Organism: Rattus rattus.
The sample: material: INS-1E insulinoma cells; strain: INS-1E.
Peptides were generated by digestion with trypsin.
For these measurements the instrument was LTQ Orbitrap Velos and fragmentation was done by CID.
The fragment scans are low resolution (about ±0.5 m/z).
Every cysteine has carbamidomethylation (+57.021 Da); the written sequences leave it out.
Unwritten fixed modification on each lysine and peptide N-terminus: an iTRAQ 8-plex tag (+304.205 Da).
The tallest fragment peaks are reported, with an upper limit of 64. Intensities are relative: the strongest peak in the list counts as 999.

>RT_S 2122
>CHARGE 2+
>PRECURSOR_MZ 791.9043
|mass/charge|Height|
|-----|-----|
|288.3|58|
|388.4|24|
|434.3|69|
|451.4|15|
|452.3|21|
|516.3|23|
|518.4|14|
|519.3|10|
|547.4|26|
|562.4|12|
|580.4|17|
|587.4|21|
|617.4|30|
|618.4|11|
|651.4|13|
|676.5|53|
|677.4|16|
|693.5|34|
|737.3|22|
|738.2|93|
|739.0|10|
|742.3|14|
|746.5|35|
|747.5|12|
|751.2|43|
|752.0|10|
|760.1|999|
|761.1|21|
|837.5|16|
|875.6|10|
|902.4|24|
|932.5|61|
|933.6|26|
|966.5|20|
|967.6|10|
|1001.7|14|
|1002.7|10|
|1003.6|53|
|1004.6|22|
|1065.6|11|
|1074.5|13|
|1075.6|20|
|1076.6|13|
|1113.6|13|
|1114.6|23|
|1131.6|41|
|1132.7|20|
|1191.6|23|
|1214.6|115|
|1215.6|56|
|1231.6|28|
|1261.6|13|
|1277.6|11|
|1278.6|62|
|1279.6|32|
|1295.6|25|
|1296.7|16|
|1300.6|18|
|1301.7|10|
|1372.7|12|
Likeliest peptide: M[+15.9949]QAGEEVTELR, probability 0.99
Modifications: oxidation on M1 | Theoretical neutral mass: 1581.7975 Da | Share of listed intensity explained: 24% | Cleavages seen: 7 of 10 | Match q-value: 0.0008
Peak assignments: 288.3 [y2], 518.4 [y4], 617.4 [y5], 746.5 [y6], 932.5 [y8], 1003.6 [y9], 1131.6 [y10], 452.3 [b1], 837.5 [b5], 966.5 [b6], 1065.6 [b7], 1295.6 [b9], 1114.6 [y10-NH3], 1278.6 [b9-NH3], 618.4 [y5 M+1], 747.5 [y6 M+1], 933.6 [y8 M+1], 967.6 [b6 M+1], 1004.6 [y9 M+1], 1132.7 [y10 M+1], 1279.6 [b9-NH3 M+1], 1296.7 [b9 M+1]